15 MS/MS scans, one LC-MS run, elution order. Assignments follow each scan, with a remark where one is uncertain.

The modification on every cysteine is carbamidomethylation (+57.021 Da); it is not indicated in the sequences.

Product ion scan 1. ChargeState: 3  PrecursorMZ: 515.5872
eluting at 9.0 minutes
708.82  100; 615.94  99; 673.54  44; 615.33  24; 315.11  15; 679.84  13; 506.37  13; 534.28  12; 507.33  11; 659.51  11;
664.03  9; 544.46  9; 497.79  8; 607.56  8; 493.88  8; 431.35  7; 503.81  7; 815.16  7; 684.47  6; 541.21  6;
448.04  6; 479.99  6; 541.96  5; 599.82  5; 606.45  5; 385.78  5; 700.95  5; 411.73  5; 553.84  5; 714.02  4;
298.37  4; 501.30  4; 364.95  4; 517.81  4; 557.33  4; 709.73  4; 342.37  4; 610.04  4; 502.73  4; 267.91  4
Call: KADPECNADLQKR [very strong, 99%]
PTMs: only the fixed ones
Monoisotopic mass: 1543.7413 Da
Mass error: -1.0 ppm
Bond coverage: 7 of 12
Marked peaks: 315.11 (b3), 431.35 (y3), 501.30 (b9++), 502.73 (y8++), 541.21 (b5), 544.46 (y4), 615.94 (y10++), 659.51 (y5), 673.54 (y11++), 708.82 (y12++)

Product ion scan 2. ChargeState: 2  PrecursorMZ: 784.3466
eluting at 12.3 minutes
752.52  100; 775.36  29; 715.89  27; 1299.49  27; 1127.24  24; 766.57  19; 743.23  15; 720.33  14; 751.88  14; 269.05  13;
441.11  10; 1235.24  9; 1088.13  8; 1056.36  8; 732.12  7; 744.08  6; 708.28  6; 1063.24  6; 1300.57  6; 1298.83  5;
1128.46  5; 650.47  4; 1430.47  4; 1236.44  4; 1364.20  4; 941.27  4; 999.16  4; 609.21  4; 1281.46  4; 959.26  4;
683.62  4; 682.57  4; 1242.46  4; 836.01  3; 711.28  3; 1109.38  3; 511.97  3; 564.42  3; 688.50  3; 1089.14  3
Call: HMGDAGYKVEM(ox)EGK [very strong, 99%]
PTMs: oxidation on M11
Monoisotopic mass: 1566.6807 Da
Mass error: -1.3 ppm
Bond coverage: 12 of 13
Marked peaks: 269.05 (b2), 441.11 (b4), 511.97 (b5), 564.42 (y10++), 609.21 (y5), 650.47 (y12++), 708.28 (y6), 711.28 (b13++), 715.89 (y13++), 732.12 (b7), 775.36 (parent-H2O++), 941.27 (b9-H2O), 959.26 (b9), 999.16 (y8), 1056.36 (y9), 1088.13 (b10), 1089.14 (b10 isotope), 1109.38 (y10-H2O), 1127.24 (y10), 1235.24 (b11), 1236.44 (b11 isotope), 1242.46 (y11), 1281.46 (y12-H2O), 1299.49 (y12), 1300.57 (y12 isotope), 1430.47 (y13)

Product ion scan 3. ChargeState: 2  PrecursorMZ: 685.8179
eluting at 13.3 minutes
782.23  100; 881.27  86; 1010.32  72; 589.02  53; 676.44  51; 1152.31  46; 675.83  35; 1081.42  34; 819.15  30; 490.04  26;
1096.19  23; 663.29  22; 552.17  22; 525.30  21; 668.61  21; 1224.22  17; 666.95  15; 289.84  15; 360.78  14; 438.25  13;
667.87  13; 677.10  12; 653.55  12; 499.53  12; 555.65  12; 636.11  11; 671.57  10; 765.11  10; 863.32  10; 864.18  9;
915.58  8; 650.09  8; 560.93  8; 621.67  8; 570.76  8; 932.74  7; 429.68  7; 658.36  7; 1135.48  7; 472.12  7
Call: AM(ox)AAEVTENYQK [very strong, 99%]
PTMs: oxidation on M2
Monoisotopic mass: 1369.6184 Da
Mass error: +2.1 ppm
Bond coverage: 10 of 11
Marked peaks: 289.84 (b3), 360.78 (b4), 438.25 (y3), 472.12 (b5-H2O), 490.04 (b5), 552.17 (y4), 589.02 (b6), 650.09 (y11++), 676.44 (parent-H2O++), 765.11 (y6-NH3), 782.23 (y6), 819.15 (b8), 863.32 (y7-H2O), 881.27 (y7), 1010.32 (y8), 1081.42 (y9), 1096.19 (b10), 1135.48 (y10-NH3), 1152.31 (y10), 1224.22 (b11)

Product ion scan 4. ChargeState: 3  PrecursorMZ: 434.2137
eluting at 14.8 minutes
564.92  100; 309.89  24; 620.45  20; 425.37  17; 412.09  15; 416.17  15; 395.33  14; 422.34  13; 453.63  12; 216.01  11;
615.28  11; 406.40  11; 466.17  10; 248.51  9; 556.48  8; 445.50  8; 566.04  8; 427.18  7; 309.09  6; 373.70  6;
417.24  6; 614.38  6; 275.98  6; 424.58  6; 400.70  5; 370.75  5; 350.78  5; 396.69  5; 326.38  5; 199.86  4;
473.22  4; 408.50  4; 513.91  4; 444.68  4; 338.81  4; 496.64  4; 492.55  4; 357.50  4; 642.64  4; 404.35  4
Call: ATGSKENFAGYR [very strong, 99%]
PTMs: none
Monoisotopic mass: 1299.6208 Da
Mass error: -1.1 ppm
Bond coverage: 4 of 11
Marked peaks: 395.33 (y3), 453.63 (b9++), 466.17 (y4), 564.92 (y10++), 615.28 (y11++)

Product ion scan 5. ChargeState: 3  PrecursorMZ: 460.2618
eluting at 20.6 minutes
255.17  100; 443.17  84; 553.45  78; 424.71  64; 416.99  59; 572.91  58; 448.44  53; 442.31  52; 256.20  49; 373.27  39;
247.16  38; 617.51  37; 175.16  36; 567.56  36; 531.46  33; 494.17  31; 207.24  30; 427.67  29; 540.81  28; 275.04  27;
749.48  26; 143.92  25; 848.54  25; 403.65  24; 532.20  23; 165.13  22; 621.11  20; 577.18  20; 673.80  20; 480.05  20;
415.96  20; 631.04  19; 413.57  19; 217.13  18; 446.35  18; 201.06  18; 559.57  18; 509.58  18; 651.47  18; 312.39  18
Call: SFDRDKVTAIVK [strong, 90%]
PTMs: none
Monoisotopic mass: 1377.7616 Da
Mass error: +1.4 ppm
Bond coverage: 4 of 11
Marked peaks: 207.24 (a2), 217.13 (b2-H2O), 415.96 (b7-H2O++), 424.71 (b7++), 531.46 (y5), 567.56 (b10++), 572.91 (y10++), 749.48 (b6), 848.54 (b7)

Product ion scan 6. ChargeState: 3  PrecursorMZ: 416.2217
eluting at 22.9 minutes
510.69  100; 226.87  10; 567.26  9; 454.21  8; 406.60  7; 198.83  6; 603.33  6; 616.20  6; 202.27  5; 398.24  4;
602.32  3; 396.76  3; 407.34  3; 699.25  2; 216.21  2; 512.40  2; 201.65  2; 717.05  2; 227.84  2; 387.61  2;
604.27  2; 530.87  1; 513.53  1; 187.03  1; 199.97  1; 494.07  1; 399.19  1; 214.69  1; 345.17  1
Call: LLLDENDKMR [strong, 90%]
PTMs: none
Monoisotopic mass: 1245.6387 Da
Mass error: +3.6 ppm
Bond coverage: 5 of 9
Marked peaks: 226.87 (b2), 396.76 (y6++), 398.24 (b7-H2O++), 407.34 (b7++), 454.21 (y7++), 510.69 (y8++), 567.26 (y9++)

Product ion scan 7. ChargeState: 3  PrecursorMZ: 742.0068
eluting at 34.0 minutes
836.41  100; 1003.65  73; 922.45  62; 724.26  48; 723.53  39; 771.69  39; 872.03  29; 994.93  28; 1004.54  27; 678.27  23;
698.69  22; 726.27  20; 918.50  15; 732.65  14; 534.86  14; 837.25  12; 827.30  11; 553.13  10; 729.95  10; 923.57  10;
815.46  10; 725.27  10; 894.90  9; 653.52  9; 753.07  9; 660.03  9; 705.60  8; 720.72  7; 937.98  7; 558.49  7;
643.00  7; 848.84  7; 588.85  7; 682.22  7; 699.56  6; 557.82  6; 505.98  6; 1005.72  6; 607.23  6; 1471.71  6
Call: GCYTAEAPGFEGVFYDKANK [strong, 90%]
PTMs: only the fixed ones
Monoisotopic mass: 2222.9943 Da
Mass error: +1.9 ppm
Bond coverage: 6 of 19
Marked peaks: 553.13 (b5), 682.22 (b6), 753.07 (b7), 771.69 (y14++), 827.30 (y15-H2O++), 836.41 (y15++), 872.03 (y16++), 922.45 (y17++), 937.98 (b17-H2O++), 994.93 (y18-H2O++), 1003.65 (y18++), 1471.71 (y13)

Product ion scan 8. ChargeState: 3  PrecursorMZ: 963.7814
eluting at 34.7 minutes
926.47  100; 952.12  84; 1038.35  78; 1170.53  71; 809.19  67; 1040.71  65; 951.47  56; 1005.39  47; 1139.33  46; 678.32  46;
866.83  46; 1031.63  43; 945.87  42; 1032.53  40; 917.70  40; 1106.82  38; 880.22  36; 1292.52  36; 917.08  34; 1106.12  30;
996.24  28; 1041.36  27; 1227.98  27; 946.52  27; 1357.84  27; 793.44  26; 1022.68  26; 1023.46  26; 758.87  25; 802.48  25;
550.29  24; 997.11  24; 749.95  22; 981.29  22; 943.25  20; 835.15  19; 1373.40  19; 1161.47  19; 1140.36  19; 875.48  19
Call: EGVDGLKTGTTLESGASFTGTAMQDEMR [strong, 90%]
PTMs: none
Monoisotopic mass: 2888.3168 Da
Mass error: +1.9 ppm
Bond coverage: 12 of 27
Marked peaks: 550.29 (y4), 678.32 (y5), 749.95 (b16-H2O++), 758.87 (b16++), 793.44 (b17-H2O++), 802.48 (b17++), 809.19 (y6), 866.83 (b18-H2O++), 880.22 (y7), 926.47 (b19++), 945.87 (b20-H2O++), 981.29 (y8), 1005.39 (b21++), 1038.35 (y9), 1040.71 (b22++), 1106.82 (b23++), 1139.33 (y10), 1140.36 (y10 isotope), 1161.47 (b24-H2O++), 1170.53 (b24++), 1227.98 (b25++), 1292.52 (b26++), 1357.84 (b27++), 1373.40 (y12)

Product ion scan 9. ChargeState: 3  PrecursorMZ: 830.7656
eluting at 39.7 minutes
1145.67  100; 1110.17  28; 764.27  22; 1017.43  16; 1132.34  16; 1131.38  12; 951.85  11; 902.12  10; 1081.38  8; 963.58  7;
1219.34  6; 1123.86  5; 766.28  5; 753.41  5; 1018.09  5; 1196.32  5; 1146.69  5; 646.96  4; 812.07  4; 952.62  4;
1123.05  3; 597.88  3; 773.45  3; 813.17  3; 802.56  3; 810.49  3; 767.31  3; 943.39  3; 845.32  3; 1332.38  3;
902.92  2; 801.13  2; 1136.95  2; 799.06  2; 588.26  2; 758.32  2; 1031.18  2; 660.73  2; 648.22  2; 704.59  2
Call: TVAGQMVNALGAGEDKTTWAASLAK [strong, 90%]
PTMs: none
Monoisotopic mass: 2489.2584 Da
Mass error: +6.6 ppm
Bond coverage: 7 of 24
Marked peaks: 588.26 (b6), 753.41 (y15++), 764.27 (y23+++), 902.12 (y18++), 951.85 (y19++), 1017.43 (y20++), 1081.38 (y21++), 1110.17 (y22++), 1145.67 (y23++)

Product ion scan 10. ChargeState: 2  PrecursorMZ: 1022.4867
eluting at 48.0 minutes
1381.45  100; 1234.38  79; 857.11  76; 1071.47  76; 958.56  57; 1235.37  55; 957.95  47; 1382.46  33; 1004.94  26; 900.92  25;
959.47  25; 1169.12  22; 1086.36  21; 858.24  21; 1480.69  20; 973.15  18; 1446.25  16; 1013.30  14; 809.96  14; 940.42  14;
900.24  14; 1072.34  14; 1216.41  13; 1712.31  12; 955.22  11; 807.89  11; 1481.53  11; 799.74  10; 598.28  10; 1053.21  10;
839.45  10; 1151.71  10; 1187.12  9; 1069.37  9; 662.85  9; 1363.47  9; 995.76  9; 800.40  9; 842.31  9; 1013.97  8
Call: LMGFDVFYLTGSDEHGQK [very strong, 99%]
PTMs: none
Monoisotopic mass: 2042.9408 Da
Mass error: +8.8 ppm
Bond coverage: 9 of 17
Marked peaks: 598.28 (y5), 809.96 (b7), 857.11 (y8), 858.24 (y8 isotope), 900.24 (y16++), 955.22 (b8-H2O), 958.56 (y9), 959.47 (y9 isotope), 973.15 (b8), 1013.30 (parent-H2O++), 1053.21 (y10-H2O), 1071.47 (y10), 1072.34 (y10 isotope), 1086.36 (b9), 1187.12 (b10), 1216.41 (y11-H2O or a11), 1234.38 (y11), 1235.37 (y11 isotope), 1363.47 (y12-H2O), 1381.45 (y12), 1382.46 (y12 isotope), 1446.25 (b13), 1480.69 (y13), 1481.53 (y13 isotope), 1712.31 (b15)

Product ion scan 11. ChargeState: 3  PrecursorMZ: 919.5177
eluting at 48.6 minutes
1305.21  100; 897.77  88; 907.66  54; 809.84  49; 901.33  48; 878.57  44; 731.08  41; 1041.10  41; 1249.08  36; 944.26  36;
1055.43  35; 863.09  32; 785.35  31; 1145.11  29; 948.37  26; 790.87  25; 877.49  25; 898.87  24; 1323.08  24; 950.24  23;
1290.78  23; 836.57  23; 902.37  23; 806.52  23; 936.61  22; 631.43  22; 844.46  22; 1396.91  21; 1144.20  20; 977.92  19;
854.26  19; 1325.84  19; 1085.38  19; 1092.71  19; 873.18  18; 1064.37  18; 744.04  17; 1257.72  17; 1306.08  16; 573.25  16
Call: IIGALFANLQQGGISQGGSTITQQLIK [weak, 60%]
Marked peaks: 573.25 (y11++), 806.52 (b16++), 1145.11 (y22++), 1249.08 (b25++), 1396.91 (b14)

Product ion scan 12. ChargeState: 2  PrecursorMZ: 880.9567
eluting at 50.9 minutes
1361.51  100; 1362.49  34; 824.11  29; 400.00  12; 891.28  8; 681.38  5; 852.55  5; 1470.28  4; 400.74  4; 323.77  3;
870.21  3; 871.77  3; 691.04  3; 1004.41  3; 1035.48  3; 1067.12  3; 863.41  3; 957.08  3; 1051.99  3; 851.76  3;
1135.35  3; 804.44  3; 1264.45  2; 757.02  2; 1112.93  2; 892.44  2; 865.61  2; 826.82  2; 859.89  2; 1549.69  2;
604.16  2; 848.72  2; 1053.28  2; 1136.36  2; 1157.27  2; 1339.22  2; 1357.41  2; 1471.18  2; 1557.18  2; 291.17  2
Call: GGPGMPEMLSLSSIISGK [very strong, 99%]
PTMs: none
Monoisotopic mass: 1759.8848 Da
Mass error: +7.9 ppm
Bond coverage: 12 of 17
Marked peaks: 400.00 (b5), 604.16 (y6), 681.38 (y13++), 691.04 (y7), 757.02 (b8), 804.44 (y8), 824.11 (y16++), 852.55 (y17++), 870.21 (b9), 871.77 (parent-H2O++), 891.28 (y9), 892.44 (y9 isotope), 957.08 (b10), 1004.41 (y10), 1135.35 (y11), 1136.36 (y11 isotope), 1157.27 (b12), 1264.45 (y12), 1357.41 (b14), 1361.51 (y13), 1362.49 (y13 isotope), 1470.28 (b15), 1471.18 (b15 isotope)

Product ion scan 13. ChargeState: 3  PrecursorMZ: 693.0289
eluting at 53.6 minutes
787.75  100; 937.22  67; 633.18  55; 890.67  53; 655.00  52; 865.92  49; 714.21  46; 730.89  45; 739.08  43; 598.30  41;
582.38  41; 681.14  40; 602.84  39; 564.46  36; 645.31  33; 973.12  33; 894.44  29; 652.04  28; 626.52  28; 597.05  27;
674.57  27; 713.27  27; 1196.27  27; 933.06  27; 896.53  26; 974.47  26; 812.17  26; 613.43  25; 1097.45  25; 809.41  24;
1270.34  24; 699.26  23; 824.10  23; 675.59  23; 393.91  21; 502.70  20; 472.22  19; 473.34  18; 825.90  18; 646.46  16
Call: TADQAGMIIPVVISVYEDR [strong, 90%]
PTMs: none
Monoisotopic mass: 2076.0561 Da
Mass error: +4.2 ppm
Bond coverage: 7 of 18
Marked peaks: 582.38 (y4), 645.31 (y11++), 655.00 (b13++), 681.14 (y5), 699.26 (b14++), 894.44 (b17++), 1097.45 (b11), 1196.27 (b12)

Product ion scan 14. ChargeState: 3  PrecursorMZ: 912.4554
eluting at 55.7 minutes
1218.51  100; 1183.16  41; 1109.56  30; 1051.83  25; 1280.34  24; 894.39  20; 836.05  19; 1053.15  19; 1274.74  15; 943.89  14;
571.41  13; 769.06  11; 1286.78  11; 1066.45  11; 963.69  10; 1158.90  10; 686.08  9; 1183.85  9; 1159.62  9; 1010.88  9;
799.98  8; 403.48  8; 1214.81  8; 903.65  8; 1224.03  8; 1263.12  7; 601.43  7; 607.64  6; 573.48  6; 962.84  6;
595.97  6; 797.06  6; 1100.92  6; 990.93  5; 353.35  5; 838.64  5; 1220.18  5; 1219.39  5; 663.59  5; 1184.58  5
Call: WLAFDPELLYVTYYPEDTDTKR [weak, 60%]
Marked peaks: 353.35 (b3-H2O), 686.08 (y11-H2O++), 1051.83 (y17++), 1183.16 (y19++), 1218.51 (y20++)

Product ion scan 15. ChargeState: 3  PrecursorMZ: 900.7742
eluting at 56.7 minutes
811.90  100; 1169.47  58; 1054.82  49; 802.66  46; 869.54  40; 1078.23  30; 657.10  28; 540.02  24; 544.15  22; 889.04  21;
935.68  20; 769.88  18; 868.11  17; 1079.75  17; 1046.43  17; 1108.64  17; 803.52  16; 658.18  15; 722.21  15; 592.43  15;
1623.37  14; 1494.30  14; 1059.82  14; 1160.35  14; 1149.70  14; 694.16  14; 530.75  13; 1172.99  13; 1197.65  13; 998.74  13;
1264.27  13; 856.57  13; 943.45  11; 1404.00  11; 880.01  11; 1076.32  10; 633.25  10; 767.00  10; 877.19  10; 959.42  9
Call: SLEGNEEALKDAFFAPLEFGTAGMR [strong, 90%]
PTMs: none
Monoisotopic mass: 2699.2901 Da
Mass error: +3.9 ppm
Bond coverage: 6 of 24
Marked peaks: 540.02 (y10++), 592.43 (y6), 722.21 (y13++ or y7-NH3), 802.66 (b15-H2O++), 811.90 (b15++), 868.11 (y8), 943.45 (b9), 1054.82 (b19++), 1078.23 (y10), 1149.70 (y11), 1169.47 (b22++)

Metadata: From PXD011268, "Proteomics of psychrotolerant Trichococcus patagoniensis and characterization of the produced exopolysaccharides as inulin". Material from Trichococcus patagoniensis was analysed. Recorded for this sample: strain: DSM 18806T; material: cells; treatment: growth at 30 °C; extract: French press lysate, in-gel tryptic digest; fraction: gel slice a. The proteins were cleaved with trypsin. Instrument: LTQ Orbitrap (fragmentation by CID). MS2 resolution: low (0.5 m/z tolerance).